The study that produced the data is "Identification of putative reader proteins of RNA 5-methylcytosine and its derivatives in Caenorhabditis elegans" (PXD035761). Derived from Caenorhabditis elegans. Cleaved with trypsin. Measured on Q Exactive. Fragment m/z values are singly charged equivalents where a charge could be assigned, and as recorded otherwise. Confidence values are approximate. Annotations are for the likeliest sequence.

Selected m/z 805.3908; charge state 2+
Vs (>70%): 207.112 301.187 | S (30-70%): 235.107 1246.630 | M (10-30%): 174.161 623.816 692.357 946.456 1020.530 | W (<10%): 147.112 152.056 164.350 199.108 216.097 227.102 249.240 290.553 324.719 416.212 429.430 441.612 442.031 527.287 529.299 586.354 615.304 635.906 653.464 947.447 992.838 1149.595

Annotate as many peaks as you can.
- y1 +K, 147.112
- y3 +PG, 301.187
- y4 +D, 416.212
- y5 +I, 529.299
- y6 +Y, 692.357
- y9 +SQL, 1020.530
- y11 +PE, 1246.630
- y11^2, 623.816
- b2 +SF, 235.107
- y11-NH3^2, 615.304
- a2, 207.112
- internal-EP-CO, 199.108
- internal-SQ, 216.097
- internal-EP, 227.102

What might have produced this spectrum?
1. SFEPESQLYIDPGK (prob. 0.99)